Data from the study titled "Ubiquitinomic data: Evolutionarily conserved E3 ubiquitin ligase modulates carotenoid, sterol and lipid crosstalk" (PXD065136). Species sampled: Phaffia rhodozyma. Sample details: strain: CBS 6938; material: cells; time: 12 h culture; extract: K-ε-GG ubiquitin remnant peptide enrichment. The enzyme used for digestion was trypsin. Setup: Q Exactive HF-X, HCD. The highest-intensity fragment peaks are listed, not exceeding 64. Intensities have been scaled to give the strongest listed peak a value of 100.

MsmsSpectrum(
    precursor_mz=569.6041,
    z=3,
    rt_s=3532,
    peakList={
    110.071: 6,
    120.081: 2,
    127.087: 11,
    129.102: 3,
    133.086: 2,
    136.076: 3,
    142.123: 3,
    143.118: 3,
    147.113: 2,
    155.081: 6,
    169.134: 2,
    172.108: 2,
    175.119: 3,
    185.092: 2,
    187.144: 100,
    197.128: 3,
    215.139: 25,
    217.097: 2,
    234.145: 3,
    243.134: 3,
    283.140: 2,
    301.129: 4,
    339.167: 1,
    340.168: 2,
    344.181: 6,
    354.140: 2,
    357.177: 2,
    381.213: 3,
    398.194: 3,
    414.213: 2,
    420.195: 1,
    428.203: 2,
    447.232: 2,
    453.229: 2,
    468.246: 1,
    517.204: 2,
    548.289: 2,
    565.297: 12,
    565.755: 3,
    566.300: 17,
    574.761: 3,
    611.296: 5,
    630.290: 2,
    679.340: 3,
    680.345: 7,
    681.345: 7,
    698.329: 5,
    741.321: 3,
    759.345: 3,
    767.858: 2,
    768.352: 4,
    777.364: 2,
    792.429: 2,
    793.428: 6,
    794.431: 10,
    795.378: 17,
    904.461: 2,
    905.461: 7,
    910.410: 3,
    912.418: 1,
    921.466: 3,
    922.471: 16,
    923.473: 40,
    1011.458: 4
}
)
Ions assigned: 110.071 imm. H, 120.081 imm. F, 127.087 a2, 136.076 imm. Y, 155.081 b2, 175.119 y1, 283.140 b3, 354.140 int. HTD, 398.194 y7^2, 414.213 int. LYH, 453.229 y3, 517.204 int. YHTD, 565.755 y10-H2O^2, 574.761 y10^2, 611.296 y5, 698.329 y6, 767.858 y13-H2O^2, 768.352 y13-NH3^2, 777.364 y7-H2O, 795.378 y7, 910.410 y8, 912.418 b8, 1011.458 y9
Sequence: GPQLYHTDPSGTFMR (99%)
Mods: none | Theoretical neutral mass: 1705.7882 Da | Error: +1.3 ppm | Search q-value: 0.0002 | Organism: Phaffia rhodozyma | Precursor neutral mass: 1705.790 Da
Likely interfering peptide: TIELNPSFSK, charge 2, m/z 568.30; its peaks: 147.113 y1, 215.139 b2, 234.145 y2, 344.181 b3, 381.213 y3, 468.246 y4, 565.297 y5, 679.340 y6, 792.429 y7, 921.466 y8